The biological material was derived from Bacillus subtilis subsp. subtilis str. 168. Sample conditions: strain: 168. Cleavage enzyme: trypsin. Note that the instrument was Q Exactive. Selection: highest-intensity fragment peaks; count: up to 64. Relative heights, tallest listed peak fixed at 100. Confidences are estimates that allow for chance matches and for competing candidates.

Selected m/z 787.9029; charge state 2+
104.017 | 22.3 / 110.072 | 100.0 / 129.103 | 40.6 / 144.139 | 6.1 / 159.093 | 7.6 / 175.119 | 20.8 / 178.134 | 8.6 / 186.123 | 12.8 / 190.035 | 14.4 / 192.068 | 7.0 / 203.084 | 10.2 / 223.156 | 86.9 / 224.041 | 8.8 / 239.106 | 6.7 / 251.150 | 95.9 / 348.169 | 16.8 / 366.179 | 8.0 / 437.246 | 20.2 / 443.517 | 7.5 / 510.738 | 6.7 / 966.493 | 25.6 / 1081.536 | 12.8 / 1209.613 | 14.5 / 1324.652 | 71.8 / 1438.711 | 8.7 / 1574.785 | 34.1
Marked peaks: 175.119 [y1 +R] | 437.246 [y3 +YV] | 966.493 [y7] | 1081.536 [y8 +D] | 1209.613 [y9 +K] | 1324.652 [y10 +D] | 251.150 [b2 +HL] | 366.179 [b3 +D] | 348.169 [b3-H2O] | 223.156 [a2] | 110.072 [H immonium] | 159.093 [W immonium]
Peptide: HLDKDTWIEYVR
Estimated probability: 99%
Mods: none
Calculated mass: 1573.7889 Da
Error: +1.5 ppm
Backbone bonds with an ion: 6 of 11
Protein: 6-phosphogluconate dehydrogenase, NAD(+)-dependent, decarboxylating (gntZ, P12013)
Organism: Bacillus subtilis
Precursor neutral mass: 1573.791 Da
Order taken from the database: H1-L2, T6-E9, Y10-V11